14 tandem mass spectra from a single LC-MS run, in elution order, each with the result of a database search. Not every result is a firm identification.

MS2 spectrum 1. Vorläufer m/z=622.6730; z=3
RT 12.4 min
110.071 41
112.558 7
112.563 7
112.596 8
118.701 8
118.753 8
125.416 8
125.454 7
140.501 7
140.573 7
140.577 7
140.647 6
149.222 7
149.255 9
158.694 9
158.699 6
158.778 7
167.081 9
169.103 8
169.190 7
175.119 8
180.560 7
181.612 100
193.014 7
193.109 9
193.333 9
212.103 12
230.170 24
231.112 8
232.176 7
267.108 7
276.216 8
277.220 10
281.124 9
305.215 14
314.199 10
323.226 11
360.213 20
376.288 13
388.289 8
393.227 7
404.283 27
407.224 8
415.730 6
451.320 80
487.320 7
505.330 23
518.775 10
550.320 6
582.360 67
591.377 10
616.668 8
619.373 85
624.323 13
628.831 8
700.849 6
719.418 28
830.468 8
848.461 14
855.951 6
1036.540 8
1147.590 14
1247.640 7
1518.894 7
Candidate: unknown
Precursor neutral mass: 1864.997 Da

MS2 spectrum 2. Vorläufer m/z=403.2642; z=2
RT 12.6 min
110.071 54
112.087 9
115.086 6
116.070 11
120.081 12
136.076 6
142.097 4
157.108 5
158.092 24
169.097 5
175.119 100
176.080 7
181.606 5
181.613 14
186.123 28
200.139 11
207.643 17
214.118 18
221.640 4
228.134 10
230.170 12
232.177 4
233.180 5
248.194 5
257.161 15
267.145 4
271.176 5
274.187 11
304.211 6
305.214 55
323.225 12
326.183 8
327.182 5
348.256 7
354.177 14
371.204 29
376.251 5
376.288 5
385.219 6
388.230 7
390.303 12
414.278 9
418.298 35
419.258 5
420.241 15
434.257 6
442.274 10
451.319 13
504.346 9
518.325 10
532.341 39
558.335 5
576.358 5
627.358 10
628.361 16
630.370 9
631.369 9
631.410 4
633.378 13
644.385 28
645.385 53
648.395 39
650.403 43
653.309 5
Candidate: none found
Precursor neutral mass: 804.514 Da

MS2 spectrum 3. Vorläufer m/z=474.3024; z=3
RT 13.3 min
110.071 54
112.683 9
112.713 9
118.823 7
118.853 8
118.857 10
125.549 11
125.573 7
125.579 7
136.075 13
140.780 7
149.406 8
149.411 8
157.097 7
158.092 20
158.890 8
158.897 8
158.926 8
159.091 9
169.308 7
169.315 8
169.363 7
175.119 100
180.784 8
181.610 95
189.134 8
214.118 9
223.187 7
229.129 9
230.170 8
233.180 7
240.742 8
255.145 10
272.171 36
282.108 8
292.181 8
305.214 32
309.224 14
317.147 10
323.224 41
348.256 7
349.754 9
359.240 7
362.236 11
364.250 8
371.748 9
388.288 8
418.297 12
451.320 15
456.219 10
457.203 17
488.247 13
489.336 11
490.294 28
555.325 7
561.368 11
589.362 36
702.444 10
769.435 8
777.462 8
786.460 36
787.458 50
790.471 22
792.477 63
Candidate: none found
Precursor neutral mass: 1419.885 Da

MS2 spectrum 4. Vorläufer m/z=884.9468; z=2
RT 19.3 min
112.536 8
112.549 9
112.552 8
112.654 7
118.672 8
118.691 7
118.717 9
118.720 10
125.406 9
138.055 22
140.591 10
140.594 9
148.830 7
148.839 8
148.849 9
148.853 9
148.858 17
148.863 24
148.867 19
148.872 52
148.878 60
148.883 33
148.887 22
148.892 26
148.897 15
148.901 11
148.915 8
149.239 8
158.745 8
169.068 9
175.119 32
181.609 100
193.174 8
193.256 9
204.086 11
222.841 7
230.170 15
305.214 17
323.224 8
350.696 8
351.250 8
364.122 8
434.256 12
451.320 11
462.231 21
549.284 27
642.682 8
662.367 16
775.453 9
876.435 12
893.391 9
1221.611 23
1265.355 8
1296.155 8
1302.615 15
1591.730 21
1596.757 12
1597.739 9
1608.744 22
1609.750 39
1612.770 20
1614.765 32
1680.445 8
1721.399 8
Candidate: [+304.2071]-EDILTNSTEASER
Confidence in the match: 85%
Precursor mass error: -1.2 ppm
Cleavages seen: 7 of 12
Protein: Ewing's tumor-associated antigen 1 (ETAA1, Q9NY74)
Precursor neutral mass: 1767.879 Da
Order taken from the database: N6-E9, A10-E12
What each peak is:
112.536 8 ?
112.549 9 ?
112.552 8 ?
112.654 7 ?
118.672 8 ?
118.691 7 ?
118.717 9 ?
118.720 10 ?
125.406 9 ?
138.055 22 ?
140.591 10 ?
140.594 9 ?
148.830 7 ?
148.839 8 ?
148.849 9 ?
148.853 9 ?
148.858 17 ?
148.863 24 ?
148.867 19 ?
148.872 52 ?
148.878 60 ?
148.883 33 ?
148.887 22 ?
148.892 26 ?
148.897 15 ?
148.901 11 ?
148.915 8 ?
149.239 8 ?
158.745 8 ?
169.068 9 ?
175.119 32 y1
181.609 100 ?
193.174 8 ?
193.256 9 ?
204.086 11 ?
222.841 7 ?
230.170 15 ?
305.214 17 whole tag
323.224 8 ?
350.696 8 ?
351.250 8 ?
364.122 8 ?
434.256 12 b1
451.320 11 ?
462.231 21 y4
549.284 27 b2
642.682 8 ?
662.367 16 b3
775.453 9 b4
876.435 12 parent-17(2+)
893.391 9 y8
1221.611 23 ?
1265.355 8 ?
1296.155 8 ?
1302.615 15 ?
1591.730 21 ?
1596.757 12 ?
1597.739 9 ?
1608.744 22 ?
1609.750 39 ?
1612.770 20 ?
1614.765 32 ?
1680.445 8 ?
1721.399 8 ?

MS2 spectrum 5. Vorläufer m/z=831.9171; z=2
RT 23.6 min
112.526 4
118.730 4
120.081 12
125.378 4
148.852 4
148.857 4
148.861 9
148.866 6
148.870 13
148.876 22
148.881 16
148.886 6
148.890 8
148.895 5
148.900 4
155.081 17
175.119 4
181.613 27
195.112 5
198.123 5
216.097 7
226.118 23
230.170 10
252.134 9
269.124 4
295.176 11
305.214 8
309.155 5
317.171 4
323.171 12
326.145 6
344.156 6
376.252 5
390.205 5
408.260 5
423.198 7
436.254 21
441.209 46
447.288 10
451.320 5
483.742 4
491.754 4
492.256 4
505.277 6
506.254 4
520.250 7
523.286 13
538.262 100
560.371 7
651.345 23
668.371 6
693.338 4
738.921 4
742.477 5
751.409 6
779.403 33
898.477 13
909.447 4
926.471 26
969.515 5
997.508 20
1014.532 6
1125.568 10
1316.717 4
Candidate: unidentified
Precursor neutral mass: 1661.820 Da

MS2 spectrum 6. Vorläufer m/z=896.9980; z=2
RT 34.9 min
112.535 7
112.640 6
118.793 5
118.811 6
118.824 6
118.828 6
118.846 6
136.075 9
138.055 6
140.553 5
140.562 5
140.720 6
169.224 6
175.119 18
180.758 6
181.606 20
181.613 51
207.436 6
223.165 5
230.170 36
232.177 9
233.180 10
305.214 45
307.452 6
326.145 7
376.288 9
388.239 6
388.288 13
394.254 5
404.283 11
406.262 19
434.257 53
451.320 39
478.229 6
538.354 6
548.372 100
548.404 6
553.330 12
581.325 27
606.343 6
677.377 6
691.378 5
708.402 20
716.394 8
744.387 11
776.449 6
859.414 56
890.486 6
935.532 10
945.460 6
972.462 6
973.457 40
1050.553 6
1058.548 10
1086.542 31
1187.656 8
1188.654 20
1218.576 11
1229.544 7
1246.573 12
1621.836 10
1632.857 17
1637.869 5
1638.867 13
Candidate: [+304.2071]-VSDAVQPNNYLIR
Confidence in the match: 50%
Precursor neutral mass: 1791.981 Da
What each peak is:
112.535 7 ?
112.640 6 ?
118.793 5 ?
118.811 6 ?
118.824 6 ?
118.828 6 ?
118.846 6 ?
136.075 9 Y immonium
138.055 6 ?
140.553 5 ?
140.562 5 ?
140.720 6 ?
169.224 6 ?
175.119 18 y1
180.758 6 ?
181.606 20 ?
181.613 51 ?
207.436 6 ?
223.165 5 ?
230.170 36 ?
232.177 9 ?
233.180 10 ?
305.214 45 whole tag
307.452 6 ?
326.145 7 ?
376.288 9 a1
388.239 6 ?
388.288 13 ?
394.254 5 ?
404.283 11 b1
406.262 19 ?
434.257 53 ?
451.320 39 ?
478.229 6 ?
538.354 6 ?
548.372 100 ?
548.404 6 ?
553.330 12 ?
581.325 27 ?
606.343 6 b3
677.377 6 b4
691.378 5 ?
708.402 20 ?
716.394 8 ?
744.387 11 ?
776.449 6 b5
859.414 56 ?
890.486 6 ?
935.532 10 ?
945.460 6 ?
972.462 6 ?
973.457 40 ?
1050.553 6 ?
1058.548 10 ?
1086.542 31 ?
1187.656 8 y10
1188.654 20 ?
1218.576 11 ?
1229.544 7 ?
1246.573 12 ?
1621.836 10 ?
1632.857 17 ?
1637.869 5 ?
1638.867 13 ?

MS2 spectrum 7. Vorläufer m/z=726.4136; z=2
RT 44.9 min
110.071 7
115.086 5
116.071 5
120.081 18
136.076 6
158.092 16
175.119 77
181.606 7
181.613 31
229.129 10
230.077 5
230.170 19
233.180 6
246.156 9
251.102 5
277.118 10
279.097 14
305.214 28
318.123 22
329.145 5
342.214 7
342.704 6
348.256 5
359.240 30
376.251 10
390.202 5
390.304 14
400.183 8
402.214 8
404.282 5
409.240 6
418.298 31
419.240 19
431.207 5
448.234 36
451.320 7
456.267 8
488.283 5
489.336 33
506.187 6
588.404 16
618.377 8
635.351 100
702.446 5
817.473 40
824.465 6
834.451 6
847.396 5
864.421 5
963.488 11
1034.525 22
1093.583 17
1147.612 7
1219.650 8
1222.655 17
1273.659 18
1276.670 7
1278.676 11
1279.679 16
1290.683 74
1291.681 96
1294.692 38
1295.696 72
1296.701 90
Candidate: not identified
Precursor neutral mass: 1450.813 Da

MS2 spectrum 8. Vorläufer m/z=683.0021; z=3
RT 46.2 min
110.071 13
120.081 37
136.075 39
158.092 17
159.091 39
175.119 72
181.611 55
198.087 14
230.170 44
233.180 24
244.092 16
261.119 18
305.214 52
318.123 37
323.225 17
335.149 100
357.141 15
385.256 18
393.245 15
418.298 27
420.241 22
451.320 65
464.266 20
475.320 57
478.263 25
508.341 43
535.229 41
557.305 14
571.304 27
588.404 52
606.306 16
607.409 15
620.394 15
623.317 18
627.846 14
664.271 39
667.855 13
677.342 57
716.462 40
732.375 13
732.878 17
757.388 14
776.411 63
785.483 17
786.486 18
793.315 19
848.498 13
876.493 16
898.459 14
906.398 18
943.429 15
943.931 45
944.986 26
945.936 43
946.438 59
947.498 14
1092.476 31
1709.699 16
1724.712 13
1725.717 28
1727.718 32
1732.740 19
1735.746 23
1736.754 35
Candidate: no confident match
Precursor neutral mass: 2045.984 Da

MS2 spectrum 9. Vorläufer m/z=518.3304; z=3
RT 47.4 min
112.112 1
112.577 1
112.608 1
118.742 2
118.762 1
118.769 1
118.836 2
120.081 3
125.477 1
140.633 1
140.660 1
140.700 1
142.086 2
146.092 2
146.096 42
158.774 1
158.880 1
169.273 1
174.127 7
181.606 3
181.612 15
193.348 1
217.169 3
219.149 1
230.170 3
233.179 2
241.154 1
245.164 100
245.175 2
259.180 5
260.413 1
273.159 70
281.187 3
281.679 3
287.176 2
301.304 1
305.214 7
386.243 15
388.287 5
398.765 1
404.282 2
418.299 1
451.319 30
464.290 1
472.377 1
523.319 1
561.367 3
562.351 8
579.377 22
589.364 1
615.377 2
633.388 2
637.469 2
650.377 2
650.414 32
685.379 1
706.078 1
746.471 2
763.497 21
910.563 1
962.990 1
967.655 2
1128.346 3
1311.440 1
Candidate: none found
Precursor neutral mass: 1551.969 Da

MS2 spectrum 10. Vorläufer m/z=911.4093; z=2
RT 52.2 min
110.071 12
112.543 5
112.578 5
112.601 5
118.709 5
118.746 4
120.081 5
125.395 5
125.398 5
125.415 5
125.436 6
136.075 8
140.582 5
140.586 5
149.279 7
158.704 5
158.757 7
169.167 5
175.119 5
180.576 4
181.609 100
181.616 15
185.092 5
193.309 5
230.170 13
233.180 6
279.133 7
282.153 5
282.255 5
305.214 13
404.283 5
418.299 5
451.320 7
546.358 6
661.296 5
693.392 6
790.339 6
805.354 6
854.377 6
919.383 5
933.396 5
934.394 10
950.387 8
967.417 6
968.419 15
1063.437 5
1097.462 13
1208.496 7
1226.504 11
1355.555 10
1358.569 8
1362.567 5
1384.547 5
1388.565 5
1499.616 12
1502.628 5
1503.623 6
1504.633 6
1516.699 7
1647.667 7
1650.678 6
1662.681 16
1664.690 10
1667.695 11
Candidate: no reliable match
Precursor neutral mass: 1820.804 Da

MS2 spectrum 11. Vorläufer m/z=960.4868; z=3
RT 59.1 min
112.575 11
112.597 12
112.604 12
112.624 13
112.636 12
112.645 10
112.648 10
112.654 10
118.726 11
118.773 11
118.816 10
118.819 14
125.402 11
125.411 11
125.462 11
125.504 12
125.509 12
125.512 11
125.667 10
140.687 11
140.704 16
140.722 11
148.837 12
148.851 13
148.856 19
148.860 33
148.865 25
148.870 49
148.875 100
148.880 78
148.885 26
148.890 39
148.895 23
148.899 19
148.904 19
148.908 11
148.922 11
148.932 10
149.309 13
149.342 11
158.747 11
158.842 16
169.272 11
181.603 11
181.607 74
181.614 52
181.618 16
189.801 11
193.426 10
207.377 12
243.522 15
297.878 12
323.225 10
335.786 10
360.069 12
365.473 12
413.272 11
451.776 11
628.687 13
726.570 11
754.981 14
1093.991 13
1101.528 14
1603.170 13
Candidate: unassigned
Precursor neutral mass: 2878.439 Da

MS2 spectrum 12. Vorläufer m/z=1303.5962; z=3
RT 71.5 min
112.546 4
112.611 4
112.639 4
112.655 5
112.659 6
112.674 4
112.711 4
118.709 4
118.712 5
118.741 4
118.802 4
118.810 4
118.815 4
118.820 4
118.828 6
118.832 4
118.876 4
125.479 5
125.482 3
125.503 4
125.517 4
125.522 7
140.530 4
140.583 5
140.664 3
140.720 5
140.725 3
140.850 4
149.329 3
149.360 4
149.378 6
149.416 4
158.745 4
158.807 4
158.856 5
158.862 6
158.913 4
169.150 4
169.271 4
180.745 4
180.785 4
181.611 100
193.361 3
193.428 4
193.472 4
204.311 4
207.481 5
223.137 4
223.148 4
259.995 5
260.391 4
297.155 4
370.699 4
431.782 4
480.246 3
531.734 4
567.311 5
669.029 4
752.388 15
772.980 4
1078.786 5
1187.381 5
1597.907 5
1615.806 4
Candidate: unknown
Precursor neutral mass: 3907.767 Da

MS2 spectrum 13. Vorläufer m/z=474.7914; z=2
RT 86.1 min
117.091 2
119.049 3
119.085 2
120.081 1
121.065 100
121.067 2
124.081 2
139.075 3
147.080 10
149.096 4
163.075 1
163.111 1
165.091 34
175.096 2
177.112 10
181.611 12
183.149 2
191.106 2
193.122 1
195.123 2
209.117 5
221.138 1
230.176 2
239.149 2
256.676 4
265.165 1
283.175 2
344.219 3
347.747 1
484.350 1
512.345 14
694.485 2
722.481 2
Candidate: not identified
Precursor neutral mass: 947.568 Da

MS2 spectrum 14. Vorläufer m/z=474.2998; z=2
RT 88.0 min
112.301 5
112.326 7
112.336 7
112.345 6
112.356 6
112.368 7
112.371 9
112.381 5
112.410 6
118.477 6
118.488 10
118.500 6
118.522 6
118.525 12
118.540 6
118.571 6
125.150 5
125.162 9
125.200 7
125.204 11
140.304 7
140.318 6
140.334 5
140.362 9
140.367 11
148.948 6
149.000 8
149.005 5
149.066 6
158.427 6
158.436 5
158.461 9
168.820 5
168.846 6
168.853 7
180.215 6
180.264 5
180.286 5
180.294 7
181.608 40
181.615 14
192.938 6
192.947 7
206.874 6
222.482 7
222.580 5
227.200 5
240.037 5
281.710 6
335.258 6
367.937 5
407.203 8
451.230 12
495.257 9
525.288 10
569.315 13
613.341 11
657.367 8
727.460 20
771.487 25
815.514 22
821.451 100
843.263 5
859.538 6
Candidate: not identified
Precursor neutral mass: 946.585 Da

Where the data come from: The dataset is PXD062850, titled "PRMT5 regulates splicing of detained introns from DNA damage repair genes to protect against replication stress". Species: Homo sapiens. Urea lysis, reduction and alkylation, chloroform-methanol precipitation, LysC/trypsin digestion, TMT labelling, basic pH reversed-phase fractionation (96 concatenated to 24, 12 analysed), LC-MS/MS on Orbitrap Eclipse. Experimental condition: material: Merkel cell carcinoma cells. The peptides come from proteins digested with trypsin. The fragmentation method was HCD, and the measurements were made on Orbitrap Eclipse.